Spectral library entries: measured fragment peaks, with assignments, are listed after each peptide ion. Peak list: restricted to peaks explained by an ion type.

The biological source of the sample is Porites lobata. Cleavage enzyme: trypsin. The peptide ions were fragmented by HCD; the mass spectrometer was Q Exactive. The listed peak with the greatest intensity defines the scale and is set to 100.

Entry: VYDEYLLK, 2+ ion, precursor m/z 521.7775
84.045 6 immonium E-H2O
84.081 10 immonium K-NH3
86.097 94 immonium L/I
88.040 11 immonium D
102.055 6 immonium E
129.102 17 y1-H2O
130.086 7 y1-NH3
136.076 100 immonium Y
147.113 18 y1
235.144 60 a2
260.196 15 y2
263.139 5 b2
408.140 22 internal-YDE
536.344 5 y4
780.413 30 y6
943.476 15 y7
Confidence in the match: 0.98

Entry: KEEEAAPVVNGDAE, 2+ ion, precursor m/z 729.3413
102.055 7 immonium E
130.050 8 y1-H2O
148.060 62 y1
169.134 9 internal-PV-CO
172.072 36 internal-NG
187.071 8 internal-DA
197.128 13 internal-PV
201.087 11 y2-H2O
214.119 13 internal-VN
219.098 76 y2
240.134 9 b2-H2O
244.093 13 internal-GDA
258.145 10 b2
287.098 47 internal-NGD
296.196 9 internal-PVV
334.124 7 y3
358.136 31 internal-NGDA
373.135 9 y4-H2O
378.182 11 b7²⁺
386.167 16 internal-VNGD
391.146 11 y4
401.167 9 internal-EEAA
410.239 9 internal-PVVN
487.180 8 y5-H2O
505.189 26 y5
516.231 9 b4
562.784 7 b11²⁺
569.257 10 b5-H2O
582.289 26 internal-PVVNGD
586.247 7 y6-H2O
587.267 20 b5
604.258 14 y6
630.309 10 a6
640.294 20 b6-H2O
658.304 100 b6
755.356 5 b7
800.379 42 y8
826.428 8 a8
854.425 84 b8
871.412 7 y9
953.494 54 b9
1067.534 11 b10
1239.585 12 b12
Confidence in the match: 0.99

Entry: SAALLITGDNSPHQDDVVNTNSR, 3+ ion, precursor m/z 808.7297
175.119 10 y1
185.092 16 internal-SP
185.128 15 internal-AL
199.181 12 internal-LL-CO
212.103 6 b3-H2O
215.139 6 internal-IT
227.175 14 internal-LL
230.113 100 b3
235.119 7 internal-PH
256.165 7 internal-AAL
272.160 6 internal-ITG
298.212 11 internal-ALL
315.203 24 a4
325.187 24 b4-H2O
343.197 68 b4
376.193 9 y3
428.287 16 a5
438.271 26 b5-H2O
456.281 41 b5
477.241 10 y4
569.367 6 b6
591.285 28 y5
642.800 17 y11²⁺
690.352 16 y6
691.324 38 y12²⁺
734.840 9 y13²⁺
783.350 7 y14-NH3²⁺
789.421 19 y7
791.864 27 y14²⁺
849.377 10 y15²⁺
869.375 11 y16-NH3²⁺
877.888 51 y16²⁺
904.447 17 y8
919.406 10 y17-H2O²⁺
919.901 21 y17-NH3²⁺
928.411 96 y17²⁺
975.951 9 y18-H2O²⁺
976.442 19 y18-NH3²⁺
984.953 70 y18²⁺
1019.475 22 y9
1032.985 13 y19-NH3²⁺
1041.495 37 y19²⁺
1098.038 7 y20²⁺
1147.534 16 y10
1284.591 7 y11
1381.645 31 y12
Confidence in the match: 0.99